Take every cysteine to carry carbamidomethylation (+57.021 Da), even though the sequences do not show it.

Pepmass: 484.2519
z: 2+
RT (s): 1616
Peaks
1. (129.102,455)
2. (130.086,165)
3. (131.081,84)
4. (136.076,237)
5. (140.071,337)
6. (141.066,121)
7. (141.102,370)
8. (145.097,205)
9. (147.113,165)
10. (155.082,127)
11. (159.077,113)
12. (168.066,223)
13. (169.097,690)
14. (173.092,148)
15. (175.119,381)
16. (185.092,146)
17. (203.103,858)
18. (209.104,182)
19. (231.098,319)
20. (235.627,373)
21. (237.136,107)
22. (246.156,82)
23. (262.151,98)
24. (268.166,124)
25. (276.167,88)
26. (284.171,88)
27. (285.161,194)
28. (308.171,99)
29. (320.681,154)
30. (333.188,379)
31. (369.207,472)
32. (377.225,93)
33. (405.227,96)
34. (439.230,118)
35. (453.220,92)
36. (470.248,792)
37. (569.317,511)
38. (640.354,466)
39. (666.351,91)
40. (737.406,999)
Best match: TEPAVHASR
Est. probability: 99%
Modified residues: none
Elemental formula: C40H66N14O14
Bond coverage: 7 of 8
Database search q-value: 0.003
From protein: Uncharacterized protein (TDE_2439, Q73JP3)
Taxon: Treponema denticola
Cleavage: one end was not made by the enzyme
Order not fixed by the main ion series: T1-E2
Peaks accounted for: y1 175.119 | y2 262.151 | y3 333.188 | y4 470.248 | y4 2+ 235.627 | y5 569.317 | y5 2+ 285.161 | y6 640.354 | y6 2+ 320.681 | y7 737.406 | y7 2+ 369.207 | b2 231.098 | y4-NH3 453.220 | a2 203.103 | AS-CO internal 131.081 | AS-H2O internal 141.066 | PA-CO internal 141.102 | AS internal 159.077 | PA internal 169.097 | HA internal 209.104 | VH internal 237.136 | PAV internal 268.166 | AVH internal 308.171 | PAVH internal 405.227

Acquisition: Species of origin: Treponema denticola ATCC 35405. Sample conditions: strain: ATCC 35405. The peptides result from digestion with trypsin. Instrument = Q Exactive; fragmentation = HCD.